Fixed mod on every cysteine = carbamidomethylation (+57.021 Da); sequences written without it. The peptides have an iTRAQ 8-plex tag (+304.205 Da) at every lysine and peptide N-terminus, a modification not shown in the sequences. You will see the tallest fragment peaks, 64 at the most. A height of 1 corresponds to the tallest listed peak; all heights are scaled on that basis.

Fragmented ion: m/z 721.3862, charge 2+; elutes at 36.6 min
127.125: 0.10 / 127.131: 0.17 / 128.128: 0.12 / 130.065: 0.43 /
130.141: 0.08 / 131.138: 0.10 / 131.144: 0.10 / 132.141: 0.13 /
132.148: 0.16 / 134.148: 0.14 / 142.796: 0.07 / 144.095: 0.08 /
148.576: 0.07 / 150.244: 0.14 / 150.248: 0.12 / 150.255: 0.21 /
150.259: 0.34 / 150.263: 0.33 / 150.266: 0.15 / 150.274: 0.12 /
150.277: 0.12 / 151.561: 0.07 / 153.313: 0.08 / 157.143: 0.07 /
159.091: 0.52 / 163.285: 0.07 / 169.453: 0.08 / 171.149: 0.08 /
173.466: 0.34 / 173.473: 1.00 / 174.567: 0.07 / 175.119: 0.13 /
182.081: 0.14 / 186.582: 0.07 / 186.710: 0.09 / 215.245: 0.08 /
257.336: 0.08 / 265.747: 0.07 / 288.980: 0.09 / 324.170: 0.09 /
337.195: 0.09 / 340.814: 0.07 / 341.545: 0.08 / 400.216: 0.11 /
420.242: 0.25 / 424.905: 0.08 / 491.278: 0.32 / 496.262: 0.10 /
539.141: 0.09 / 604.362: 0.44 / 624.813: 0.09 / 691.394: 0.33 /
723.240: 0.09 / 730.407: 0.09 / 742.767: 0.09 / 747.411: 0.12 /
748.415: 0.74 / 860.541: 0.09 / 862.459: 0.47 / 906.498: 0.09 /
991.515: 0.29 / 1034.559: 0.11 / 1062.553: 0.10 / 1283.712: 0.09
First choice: DALSGWGAVVY (99%)
Mods: only the fixed ones
Precursor mass error: +1.6 ppm
Share of listed intensity explained: 31%
Cleavages seen: 8 of 10
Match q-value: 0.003
Protein: Proteasome subunit beta type-3 (PUP3, P25451)
Protein's organism: Saccharomyces cerevisiae
Observed mass: 1440.758 Da
Specificity: one end was not made by the enzyme
Assignments:
ion	m/z
y(1)+	182.081
b(1)+	420.242
b(2)+	491.278
b(3)+	604.362
b(4)+	691.394
b(5)+	748.415
b(7)+	991.515
b(8)+	1062.553
b(5)-H2O+	730.407
a(8)+	1034.559
imm. W	159.091

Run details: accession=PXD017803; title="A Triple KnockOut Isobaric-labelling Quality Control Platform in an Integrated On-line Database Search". Sample organism: Saccharomyces cerevisiae. The digesting enzyme was trypsin. The peptide ions were fragmented by HCD.